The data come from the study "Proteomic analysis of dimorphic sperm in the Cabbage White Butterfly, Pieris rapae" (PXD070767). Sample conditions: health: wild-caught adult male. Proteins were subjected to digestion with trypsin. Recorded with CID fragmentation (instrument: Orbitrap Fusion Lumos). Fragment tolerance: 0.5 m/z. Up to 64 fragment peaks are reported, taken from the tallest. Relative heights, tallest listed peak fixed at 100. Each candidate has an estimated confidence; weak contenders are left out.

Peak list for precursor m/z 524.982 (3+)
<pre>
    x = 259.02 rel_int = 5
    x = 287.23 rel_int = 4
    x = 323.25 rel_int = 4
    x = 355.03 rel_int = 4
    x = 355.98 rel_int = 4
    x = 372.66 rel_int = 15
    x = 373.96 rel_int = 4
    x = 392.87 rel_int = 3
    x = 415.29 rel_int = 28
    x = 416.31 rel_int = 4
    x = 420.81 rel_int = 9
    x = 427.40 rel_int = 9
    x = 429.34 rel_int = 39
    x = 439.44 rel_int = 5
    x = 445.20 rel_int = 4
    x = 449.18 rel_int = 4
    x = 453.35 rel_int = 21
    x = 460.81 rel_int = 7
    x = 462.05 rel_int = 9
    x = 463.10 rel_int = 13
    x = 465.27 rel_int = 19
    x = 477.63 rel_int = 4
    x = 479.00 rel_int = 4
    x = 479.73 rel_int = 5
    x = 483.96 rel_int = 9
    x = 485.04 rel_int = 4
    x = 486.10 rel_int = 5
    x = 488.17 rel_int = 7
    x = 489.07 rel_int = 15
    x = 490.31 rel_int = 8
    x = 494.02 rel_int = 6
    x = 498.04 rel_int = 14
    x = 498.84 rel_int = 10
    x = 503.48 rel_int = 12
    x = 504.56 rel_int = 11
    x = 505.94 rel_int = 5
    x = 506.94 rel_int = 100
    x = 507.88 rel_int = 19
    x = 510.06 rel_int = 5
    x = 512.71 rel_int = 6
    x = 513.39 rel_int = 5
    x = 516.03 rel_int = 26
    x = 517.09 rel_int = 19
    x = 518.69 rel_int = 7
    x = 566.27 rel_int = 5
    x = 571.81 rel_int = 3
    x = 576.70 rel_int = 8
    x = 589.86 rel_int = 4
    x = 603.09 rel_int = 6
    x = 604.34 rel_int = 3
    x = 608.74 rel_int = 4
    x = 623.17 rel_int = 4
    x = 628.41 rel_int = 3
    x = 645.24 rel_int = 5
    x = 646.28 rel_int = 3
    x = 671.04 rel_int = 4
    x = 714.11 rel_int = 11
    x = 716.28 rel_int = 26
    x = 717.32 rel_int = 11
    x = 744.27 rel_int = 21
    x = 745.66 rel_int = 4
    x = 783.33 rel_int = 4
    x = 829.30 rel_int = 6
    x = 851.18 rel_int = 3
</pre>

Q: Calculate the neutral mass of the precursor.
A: 1571.924 Da, found by subtracting 1.00728 from the m/z and multiplying the difference by 3.

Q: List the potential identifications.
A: KQIFQVLLDDILK - confident

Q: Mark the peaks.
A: 372.66 (b6++); 415.29 (y7++); 429.34 (b7++); 465.27 (y8++); 488.17 (y4); 603.09 (y5); 645.24 (b5); 714.11 (b12++ or y12-H2O++); 716.28 (y6); 717.32 (y6 isotope); 744.27 (b6); 829.30 (y7)

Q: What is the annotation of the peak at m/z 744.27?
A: mz=744.27; ion=b6; description=the first 6 residues (KQIFQV), charge 1+